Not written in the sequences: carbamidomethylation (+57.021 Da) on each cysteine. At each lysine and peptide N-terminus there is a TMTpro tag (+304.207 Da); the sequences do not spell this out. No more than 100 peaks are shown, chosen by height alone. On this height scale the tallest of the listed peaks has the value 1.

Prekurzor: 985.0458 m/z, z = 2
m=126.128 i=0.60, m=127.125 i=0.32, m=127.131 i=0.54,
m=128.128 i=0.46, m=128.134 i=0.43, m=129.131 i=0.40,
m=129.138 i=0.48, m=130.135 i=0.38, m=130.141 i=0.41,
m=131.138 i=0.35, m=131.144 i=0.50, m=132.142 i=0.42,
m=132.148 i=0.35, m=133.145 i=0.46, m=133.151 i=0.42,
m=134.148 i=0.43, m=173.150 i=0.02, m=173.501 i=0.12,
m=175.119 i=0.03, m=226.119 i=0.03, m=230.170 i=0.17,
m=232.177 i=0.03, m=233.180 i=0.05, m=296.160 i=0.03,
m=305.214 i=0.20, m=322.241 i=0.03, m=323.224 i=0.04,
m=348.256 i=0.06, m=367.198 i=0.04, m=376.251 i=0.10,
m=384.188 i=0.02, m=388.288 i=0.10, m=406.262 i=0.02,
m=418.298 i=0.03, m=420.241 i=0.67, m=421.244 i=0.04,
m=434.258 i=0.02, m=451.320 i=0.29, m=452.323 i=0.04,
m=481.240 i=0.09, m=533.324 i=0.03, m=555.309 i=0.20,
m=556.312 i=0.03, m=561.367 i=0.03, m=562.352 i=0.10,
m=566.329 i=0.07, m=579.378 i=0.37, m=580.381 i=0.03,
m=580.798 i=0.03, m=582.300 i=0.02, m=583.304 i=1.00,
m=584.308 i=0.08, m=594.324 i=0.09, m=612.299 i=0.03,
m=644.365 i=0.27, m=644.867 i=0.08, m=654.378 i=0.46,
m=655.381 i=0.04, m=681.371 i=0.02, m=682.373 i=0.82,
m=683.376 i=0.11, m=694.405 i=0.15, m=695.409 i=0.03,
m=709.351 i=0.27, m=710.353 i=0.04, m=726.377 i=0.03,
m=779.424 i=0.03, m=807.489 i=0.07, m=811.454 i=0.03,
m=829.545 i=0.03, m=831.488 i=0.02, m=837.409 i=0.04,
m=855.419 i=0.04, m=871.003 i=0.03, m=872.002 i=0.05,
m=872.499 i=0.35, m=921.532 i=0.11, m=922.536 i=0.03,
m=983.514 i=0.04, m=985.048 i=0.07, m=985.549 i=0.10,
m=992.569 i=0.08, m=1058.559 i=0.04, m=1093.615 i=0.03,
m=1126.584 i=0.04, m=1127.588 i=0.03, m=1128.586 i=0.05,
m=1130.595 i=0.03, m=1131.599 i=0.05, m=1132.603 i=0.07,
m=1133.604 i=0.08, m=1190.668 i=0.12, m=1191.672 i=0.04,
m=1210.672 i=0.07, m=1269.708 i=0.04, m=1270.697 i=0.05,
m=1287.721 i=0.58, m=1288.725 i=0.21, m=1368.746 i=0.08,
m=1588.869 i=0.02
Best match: DYVPPTANLDQK, probability 0.99
Modified residues: only the fixed ones
Monoisotopic mass: 1968.0813 Da
Mass error: -2.2 ppm
Bond coverage: 11 of 11
Protein match: Staphylococcal nuclease domain-containing protein 1 (Snd1, Q66X93)
Protein positions: 327-338
Species: Rattus norvegicus
Order not shown by the fragments: none
Fragment matches:
mz,ion
583.304,b2
682.373,b3
420.241,b1
126.128,tag reporter
1287.721,y9
127.131,tag reporter
131.144,tag reporter
129.138,tag reporter
133.145,tag reporter
654.378,a3
128.128,tag reporter
128.134,tag reporter
134.148,tag reporter
133.151,tag reporter
132.142,tag reporter
130.141,tag reporter
129.131,tag reporter
130.135,tag reporter
579.378,y2
131.138,tag reporter
132.148,tag reporter
127.125,tag reporter
451.320,y1
644.365,y9 2+
1288.725,y9 isotope
305.214,whole tag
555.309,a2
694.405,y3
1190.668,y8
683.376,b3 isotope
921.532,y5
562.352,y2-NH3
985.549,parent 2+ isotope
481.240,internal-PPTAN
594.324,internal-PPTANL
584.308,b2 isotope
644.867,y9 2+ isotope
992.569,y6
807.489,y4
985.048,parent 2+
1270.697,y9-NH3
421.244,b1 isotope
367.198,internal-PPTA
1191.672,y8 isotope
1269.708,y9-H2O
452.323,y1 isotope
655.381,a3 isotope
580.381,y2 isotope
296.160,internal-PPT
1093.615,y7
561.367,y2-H2O
556.312,a2 isotope
779.424,b4
612.299,internal-PTANLD
922.536,y5 isotope
695.409,y3 isotope
384.188,internal-PTAN

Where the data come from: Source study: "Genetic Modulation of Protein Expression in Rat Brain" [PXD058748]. The sample material stems from Rattus norvegicus. Conditions of this sample: material: whole brain. Peptides were produced with trypsin as the protease. Setup: Orbitrap Fusion, HCD.